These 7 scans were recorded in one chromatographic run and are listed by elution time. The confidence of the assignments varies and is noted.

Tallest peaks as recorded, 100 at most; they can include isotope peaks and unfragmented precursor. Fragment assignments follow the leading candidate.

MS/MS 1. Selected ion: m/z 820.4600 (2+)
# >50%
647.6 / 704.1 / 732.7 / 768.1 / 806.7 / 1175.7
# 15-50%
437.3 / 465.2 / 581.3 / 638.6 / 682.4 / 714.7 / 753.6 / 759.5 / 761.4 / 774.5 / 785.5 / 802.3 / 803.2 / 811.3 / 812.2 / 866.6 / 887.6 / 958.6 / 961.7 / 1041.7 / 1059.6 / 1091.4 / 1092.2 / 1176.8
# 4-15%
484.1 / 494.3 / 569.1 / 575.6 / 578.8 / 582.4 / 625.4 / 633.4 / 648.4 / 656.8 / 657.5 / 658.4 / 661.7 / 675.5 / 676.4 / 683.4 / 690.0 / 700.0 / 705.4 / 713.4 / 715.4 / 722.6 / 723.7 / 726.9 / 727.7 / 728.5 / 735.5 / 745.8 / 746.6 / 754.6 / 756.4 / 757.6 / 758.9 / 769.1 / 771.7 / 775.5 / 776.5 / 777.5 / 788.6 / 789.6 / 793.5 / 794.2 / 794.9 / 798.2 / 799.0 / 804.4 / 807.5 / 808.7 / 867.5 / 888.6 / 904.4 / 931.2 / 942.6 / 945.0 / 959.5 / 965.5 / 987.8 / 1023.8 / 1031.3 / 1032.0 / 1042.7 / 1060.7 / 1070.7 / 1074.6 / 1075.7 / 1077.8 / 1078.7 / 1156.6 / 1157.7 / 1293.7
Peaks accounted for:
437.3 a4
465.2 b4
581.3 y6
582.4 y6 13C
647.6 b12++
675.5 b6
676.4 b6 13C
682.4 y7
683.4 y7 13C
704.1 b13++
732.7 b14++
756.4 b7-H2O
768.1 b15++
774.5 b7
775.5 b7 13C
811.3 parent-H2O++
866.6 y9
867.5 y9 13C
887.6 b8
888.6 b8 13C
958.6 b9
959.5 b9 13C
965.5 y10
1041.7 b10-H2O
1042.7 b10-H2O 13C
1059.6 b10
1060.7 b10 13C
1156.6 b11
1157.7 y12-H2O
1175.7 y12
1176.8 y12 13C
1293.7 b12
Interpretation: LVDHPLVIATPHLGAS
Posterior probability: 99%

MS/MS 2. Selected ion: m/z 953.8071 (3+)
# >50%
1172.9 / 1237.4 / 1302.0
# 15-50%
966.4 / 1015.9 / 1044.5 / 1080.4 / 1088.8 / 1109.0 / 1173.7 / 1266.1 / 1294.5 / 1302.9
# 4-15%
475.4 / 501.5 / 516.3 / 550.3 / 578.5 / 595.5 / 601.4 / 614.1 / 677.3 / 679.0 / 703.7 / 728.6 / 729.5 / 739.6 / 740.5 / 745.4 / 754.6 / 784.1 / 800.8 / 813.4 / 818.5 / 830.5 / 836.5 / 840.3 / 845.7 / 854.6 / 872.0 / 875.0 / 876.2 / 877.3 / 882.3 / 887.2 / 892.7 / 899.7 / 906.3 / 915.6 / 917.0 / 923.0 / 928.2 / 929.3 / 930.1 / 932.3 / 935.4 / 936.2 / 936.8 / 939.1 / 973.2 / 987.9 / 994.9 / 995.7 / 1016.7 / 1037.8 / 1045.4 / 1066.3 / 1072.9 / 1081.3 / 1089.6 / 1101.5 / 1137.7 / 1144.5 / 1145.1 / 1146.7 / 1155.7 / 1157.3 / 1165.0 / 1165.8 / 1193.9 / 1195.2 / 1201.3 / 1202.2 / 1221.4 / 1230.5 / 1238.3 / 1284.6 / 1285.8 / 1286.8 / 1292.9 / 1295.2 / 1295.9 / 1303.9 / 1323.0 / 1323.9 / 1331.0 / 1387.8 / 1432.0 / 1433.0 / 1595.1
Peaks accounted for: -
Interpretation: no reliable match

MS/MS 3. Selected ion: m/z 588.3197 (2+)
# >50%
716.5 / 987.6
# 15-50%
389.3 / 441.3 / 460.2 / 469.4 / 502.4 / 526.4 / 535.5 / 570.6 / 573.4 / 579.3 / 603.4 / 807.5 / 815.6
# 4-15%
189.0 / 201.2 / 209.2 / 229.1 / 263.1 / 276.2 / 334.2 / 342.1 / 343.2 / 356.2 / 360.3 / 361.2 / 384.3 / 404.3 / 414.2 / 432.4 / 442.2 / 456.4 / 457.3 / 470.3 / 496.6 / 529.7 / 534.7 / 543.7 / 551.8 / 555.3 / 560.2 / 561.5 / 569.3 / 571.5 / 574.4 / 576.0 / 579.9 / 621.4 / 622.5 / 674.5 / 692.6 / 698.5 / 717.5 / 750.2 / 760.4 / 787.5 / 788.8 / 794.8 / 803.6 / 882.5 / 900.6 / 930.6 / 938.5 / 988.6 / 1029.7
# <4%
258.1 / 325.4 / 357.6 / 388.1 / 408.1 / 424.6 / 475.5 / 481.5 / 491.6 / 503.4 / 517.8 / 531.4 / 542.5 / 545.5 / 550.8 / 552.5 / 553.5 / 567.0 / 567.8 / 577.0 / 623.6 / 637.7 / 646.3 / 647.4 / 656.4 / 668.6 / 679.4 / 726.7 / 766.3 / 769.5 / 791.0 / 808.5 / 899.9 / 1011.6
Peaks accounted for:
189.0 b2
276.2 y2
361.2 b4
389.3 y3
460.2 b5
502.4 y4
503.4 y4 13C
555.3 b6-H2O
560.2 y10++
573.4 b6
574.4 b6 13C
579.3 parent-H2O++
603.4 y5
656.4 b7-H2O
674.5 b7
698.5 y6-H2O
716.5 y6
717.5 y6 13C
769.5 b8-H2O
787.5 b8
815.6 y7
882.5 b9-H2O
900.6 b9
930.6 y8
987.6 y9
988.6 y9 13C
1011.6 b10-H2O
1029.7 b10
Interpretation: GMGDVLTLIEK
Posterior probability: 99%

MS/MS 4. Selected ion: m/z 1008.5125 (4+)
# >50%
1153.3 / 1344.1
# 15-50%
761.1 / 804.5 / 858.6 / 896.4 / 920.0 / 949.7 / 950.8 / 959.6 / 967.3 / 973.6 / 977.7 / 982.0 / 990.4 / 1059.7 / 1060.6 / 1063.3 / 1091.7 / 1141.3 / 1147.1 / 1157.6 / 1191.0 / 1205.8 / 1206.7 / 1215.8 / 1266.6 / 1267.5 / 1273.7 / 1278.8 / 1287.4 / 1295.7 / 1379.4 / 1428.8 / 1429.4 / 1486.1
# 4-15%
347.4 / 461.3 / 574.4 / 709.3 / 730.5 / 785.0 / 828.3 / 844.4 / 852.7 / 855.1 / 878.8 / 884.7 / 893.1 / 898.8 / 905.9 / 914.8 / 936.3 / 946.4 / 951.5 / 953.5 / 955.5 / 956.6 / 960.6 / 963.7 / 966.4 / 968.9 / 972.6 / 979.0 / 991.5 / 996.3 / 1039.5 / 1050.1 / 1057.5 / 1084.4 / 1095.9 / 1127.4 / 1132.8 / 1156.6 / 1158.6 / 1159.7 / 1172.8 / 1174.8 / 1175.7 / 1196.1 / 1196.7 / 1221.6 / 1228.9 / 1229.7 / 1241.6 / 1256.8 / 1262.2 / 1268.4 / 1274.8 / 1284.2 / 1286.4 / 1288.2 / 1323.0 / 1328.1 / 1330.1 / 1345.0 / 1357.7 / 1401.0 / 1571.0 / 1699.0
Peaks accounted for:
347.4 y3
461.3 y4
574.4 y5
844.4 y8
896.4 b11
949.7 b19++
959.6 y9
960.6 y9 13C
1060.6 y10
1063.3 b21++
1091.7 b22++ or b13-H2O
1141.3 b23++
1156.6 y11-H2O
1157.6 y11-NH3
1158.6 y11-NH3 13C
1174.8 y11
1205.8 b24++
1273.7 y12
1274.8 y12 13C
1287.4 b25++
1344.1 b26++
1379.4 b27++
1428.8 b28++
1486.1 b29++
Interpretation: VIGVGGGGNNAVNRM(ox)IENEVQGVEYIAVNTDAQALNLSK isolated at M+1
Posterior probability: 70%
Lower-ranked matches: VIGVGGGGNNAVNR(cit)M(ox)IENEVQGVEYIAVNTDAQALNLSK [5%]

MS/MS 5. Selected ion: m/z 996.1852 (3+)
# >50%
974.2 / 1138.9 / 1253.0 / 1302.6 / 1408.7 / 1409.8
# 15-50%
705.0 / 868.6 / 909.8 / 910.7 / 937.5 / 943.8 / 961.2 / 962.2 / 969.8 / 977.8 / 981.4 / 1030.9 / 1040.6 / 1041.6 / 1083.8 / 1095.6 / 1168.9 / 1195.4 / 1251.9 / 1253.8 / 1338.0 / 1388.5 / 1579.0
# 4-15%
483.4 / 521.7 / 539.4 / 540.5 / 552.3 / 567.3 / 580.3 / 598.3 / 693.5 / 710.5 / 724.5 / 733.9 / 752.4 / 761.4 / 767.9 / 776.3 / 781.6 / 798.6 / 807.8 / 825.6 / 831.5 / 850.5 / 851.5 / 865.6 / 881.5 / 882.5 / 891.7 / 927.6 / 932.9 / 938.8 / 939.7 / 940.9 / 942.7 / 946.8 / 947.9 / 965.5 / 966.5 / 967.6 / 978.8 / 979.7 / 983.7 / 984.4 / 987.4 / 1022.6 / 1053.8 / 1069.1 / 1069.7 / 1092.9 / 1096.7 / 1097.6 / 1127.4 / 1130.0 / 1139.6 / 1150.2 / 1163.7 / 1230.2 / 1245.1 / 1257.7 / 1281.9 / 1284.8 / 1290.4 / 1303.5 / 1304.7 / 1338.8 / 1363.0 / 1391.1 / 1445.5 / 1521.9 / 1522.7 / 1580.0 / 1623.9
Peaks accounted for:
483.4 b5
598.3 b6
705.0 y12++
761.4 y13++
798.6 b8
851.5 y7
927.6 b9
946.8 b18++
966.5 y8
967.6 y8 13C
974.2 y17++
1022.6 b10-H2O
1030.9 y18++
1040.6 b10
1041.6 b10 13C
1095.6 y9
1096.7 y9 13C
1138.9 y20++
1168.9 b22++
1195.4 y21++
1253.0 y22++
1302.6 y23++
1338.0 y24++
1388.5 y25++
1408.7 y12
1409.8 y12 13C
1445.5 y26++
1521.9 y13
1579.0 b15
1580.0 b15 13C
Interpretation: PNTAVDISEIKPVTLPTDEDSILEYVK
Posterior probability: 99%

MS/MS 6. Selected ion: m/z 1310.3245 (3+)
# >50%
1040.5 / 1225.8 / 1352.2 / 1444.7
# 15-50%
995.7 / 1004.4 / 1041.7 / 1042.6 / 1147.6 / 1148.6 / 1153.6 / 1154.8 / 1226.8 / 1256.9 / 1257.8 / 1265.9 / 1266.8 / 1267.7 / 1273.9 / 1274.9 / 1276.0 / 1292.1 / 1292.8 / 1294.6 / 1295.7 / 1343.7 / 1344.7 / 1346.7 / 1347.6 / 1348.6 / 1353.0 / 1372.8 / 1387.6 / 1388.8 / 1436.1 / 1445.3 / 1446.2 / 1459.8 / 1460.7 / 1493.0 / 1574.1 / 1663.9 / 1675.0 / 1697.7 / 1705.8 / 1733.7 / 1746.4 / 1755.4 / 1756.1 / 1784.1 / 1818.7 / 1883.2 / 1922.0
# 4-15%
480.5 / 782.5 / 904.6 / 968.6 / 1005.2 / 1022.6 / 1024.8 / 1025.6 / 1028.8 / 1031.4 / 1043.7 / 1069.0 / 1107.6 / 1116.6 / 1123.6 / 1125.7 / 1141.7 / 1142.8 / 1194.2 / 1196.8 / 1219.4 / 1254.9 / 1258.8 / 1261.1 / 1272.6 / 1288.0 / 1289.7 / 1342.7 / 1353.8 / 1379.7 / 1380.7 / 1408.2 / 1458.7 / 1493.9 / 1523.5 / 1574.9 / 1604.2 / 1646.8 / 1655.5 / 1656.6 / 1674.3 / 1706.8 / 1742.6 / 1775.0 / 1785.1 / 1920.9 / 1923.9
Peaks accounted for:
782.5 y7
1004.4 y20++
1069.0 y21++
1225.8 y12
1226.8 y12 13C
1294.6 b23++
1352.2 b24++
1387.6 b25++ or y26++
1444.7 y27++
1574.1 b29++
1604.2 y30++
1655.5 b30++
1705.8 b31++
1775.0 b15-H2O or b33-H2O++
1784.1 b33++
1922.0 b16
Interpretation: EN(deam)ASRYGFDIPEIWIEPGRSLVGDAGTTLYTVGSQK isolated at M+1
Posterior probability: 90%

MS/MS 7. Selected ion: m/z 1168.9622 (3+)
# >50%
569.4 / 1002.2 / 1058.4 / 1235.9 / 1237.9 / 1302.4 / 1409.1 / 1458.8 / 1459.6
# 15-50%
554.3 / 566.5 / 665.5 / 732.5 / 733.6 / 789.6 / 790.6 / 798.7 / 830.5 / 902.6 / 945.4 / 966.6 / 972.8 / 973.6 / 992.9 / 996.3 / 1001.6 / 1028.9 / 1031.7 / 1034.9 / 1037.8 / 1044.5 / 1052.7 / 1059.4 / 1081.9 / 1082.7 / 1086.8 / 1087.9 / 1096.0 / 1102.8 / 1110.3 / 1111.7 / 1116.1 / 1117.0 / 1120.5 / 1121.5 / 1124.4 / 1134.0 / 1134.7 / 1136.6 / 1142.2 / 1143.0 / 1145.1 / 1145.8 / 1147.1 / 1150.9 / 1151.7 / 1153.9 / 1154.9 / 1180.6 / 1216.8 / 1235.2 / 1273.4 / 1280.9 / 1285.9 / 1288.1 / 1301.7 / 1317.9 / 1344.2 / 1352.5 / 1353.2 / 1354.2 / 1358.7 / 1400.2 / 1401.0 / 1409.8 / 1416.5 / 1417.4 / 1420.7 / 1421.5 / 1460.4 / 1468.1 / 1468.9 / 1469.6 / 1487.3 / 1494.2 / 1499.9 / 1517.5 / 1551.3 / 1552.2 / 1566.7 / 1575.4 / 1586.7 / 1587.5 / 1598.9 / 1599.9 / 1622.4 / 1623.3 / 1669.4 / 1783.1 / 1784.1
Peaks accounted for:
566.5 b6
569.4 y5
665.5 b7
732.5 y6
789.6 y7
790.6 y7 13C
902.6 y8
972.8 y18++
1031.7 y9
1145.1 b23++
1145.8 y10
1180.6 b24++
1216.8 y11
1237.9 b25++
1302.4 b26++
1317.9 b14
1358.7 b27++
1420.7 y27++
1468.9 b29++
1517.5 b30++
1575.4 y30++
1623.3 b32++
Interpretation: QAGVPIVPGSQGIIEN(deam)VEEAVSLANEIGYPVIIK
Posterior probability: 20%
Lower-ranked matches: QAGVPIVPGSQ(deam)GIIENVEEAVSLANEIGYPVIIK [10%]

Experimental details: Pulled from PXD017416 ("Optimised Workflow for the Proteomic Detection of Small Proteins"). The sample material stems from Bacillus subtilis subsp. subtilis str. 168. Recorded for this sample: strain: 168 trp+; material: cells (intracellular proteins); extract: Lys-C digest; method: LTQ Orbitrap Elite, CID. These are CID spectra. MS2 resolution: low (0.5 m/z tolerance).